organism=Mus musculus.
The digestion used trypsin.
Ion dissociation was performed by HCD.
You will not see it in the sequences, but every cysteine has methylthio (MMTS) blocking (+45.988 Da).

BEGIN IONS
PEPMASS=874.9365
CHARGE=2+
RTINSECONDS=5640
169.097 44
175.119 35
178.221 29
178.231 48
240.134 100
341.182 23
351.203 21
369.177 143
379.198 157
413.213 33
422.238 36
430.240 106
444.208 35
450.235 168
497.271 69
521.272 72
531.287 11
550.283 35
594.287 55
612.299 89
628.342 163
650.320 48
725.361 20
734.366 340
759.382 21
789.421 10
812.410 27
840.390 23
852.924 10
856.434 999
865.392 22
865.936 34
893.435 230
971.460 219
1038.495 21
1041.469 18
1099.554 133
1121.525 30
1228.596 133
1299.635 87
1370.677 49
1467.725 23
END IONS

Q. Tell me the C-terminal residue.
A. Arginine, R.

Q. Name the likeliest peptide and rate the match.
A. [Gln->pyro-Glu]-QGIPAAEKDPMPTPASR
Confidence: 99%
Other contenders: -

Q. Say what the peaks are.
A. PA internal at 169.10; y1+ at 175.12; PAA internal at 240.13; KDP internal at 341.18; a4+ at 351.20; PAAE internal at 369.18; b4+ at 379.20; y4-NH3+ at 413.21; a5+ at 422.24; y4+ at 430.24; AEKD internal at 444.21; b5+ at 450.24; PAAEK internal at 497.27; b6+ at 521.27; y5+ at 531.29; y10++ at 550.28; PAAEKD internal at 612.30; y6+ at 628.34; b7+ at 650.32; y14-H2O++ at 725.36; y14++ at 734.37; y7+ at 759.38; y8+ at 856.43; precursor-H2O++ at 865.94; b9+ at 893.44; y9+ at 971.46; y10+ at 1099.55; b11+ at 1121.53; y11+ at 1228.60; y12+ at 1299.64; y13+ at 1370.68; y14+ at 1467.73

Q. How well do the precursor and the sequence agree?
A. theoretical_mz=874.9354; error=+1.2 ppm.

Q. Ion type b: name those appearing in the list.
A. b4, b5, b6, b7, b9 and b11.